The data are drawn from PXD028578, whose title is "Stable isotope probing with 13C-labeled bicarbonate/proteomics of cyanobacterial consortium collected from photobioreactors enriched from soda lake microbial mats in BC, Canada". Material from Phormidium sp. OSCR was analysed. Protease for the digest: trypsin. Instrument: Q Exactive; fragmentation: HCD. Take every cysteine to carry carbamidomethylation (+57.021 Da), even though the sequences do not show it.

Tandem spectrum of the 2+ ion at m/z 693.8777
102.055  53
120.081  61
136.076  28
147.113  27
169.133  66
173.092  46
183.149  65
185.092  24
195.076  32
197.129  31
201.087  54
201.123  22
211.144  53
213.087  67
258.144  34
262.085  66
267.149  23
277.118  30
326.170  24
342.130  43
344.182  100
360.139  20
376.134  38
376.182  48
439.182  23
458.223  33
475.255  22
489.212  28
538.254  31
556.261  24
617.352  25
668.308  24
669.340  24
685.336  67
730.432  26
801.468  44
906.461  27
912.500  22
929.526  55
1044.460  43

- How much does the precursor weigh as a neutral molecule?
  Applying (m/z − 1.00728) × 2 yields 1385.741 Da.

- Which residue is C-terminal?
  Lysine (K)

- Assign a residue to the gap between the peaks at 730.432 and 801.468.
  Measured gap 71.036 versus residue mass 71.037: a match to alanine (A).

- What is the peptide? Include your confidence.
  1. AESGIQALEVLEK, probability 99%

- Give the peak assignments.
  102.055 E immonium; 147.113 y1; 173.092 a2; 201.087 b2; 258.144 y2-H2O; 458.223 b5; 617.352 y5; 730.432 y6; 801.468 y7; 912.500 y8-NH3; 929.526 y8
Likely also present: ETEPVLNM[+15.9949]NPLD [z=2] - 344.182 y3; 360.139 b3; 556.261 b5; 669.340 b6; 1044.460 b9